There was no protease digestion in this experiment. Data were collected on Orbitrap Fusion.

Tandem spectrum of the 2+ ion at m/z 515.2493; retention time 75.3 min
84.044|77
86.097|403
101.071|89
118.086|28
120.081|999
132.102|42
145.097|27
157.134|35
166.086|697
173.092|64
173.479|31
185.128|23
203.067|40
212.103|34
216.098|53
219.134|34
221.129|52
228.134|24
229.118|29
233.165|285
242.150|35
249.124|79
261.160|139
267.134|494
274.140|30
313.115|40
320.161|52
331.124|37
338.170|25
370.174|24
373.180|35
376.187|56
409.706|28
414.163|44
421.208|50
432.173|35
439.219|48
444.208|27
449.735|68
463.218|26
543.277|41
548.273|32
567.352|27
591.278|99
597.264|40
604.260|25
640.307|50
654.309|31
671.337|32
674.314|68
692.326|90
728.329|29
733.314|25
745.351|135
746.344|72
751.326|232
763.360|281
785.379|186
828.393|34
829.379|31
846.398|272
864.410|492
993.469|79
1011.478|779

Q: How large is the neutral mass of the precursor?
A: In daltons, 1028.484, from (m/z − 1.00728) × 2.

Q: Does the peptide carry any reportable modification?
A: Modifications to report: none.

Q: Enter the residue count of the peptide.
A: Residue count: 9.

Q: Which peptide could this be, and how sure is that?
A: FLDSQTATF (very high, 99%)

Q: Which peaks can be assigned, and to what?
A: y1 at 166.09, y2 at 267.13, y3 at 338.17, y4 at 439.22, y6 at 654.31, b2 at 261.16, b3 at 376.19, b4 at 463.22, b5 at 591.28, b6 at 692.33, b7 at 763.36, b8 at 864.41, y2-H2O at 249.12, y3-H2O at 320.16, y4-H2O at 421.21, y7-H2O at 751.33, b6-H2O at 674.31, b7-H2O at 745.35, b8-H2O at 846.40, a2 at 233.17, TA-CO internal at 145.10, TA internal at 173.09, DS internal at 203.07, SQ internal at 216.10, LD internal at 229.12, TAT internal at 274.14, DSQ-H2O internal at 313.12, DSQ internal at 331.12, DSQT internal at 432.17, LDSQ internal at 444.21, Imm-Q-NH3 at 84.04, Imm-L/I at 86.10, Imm-Q at 101.07, Imm-F at 120.08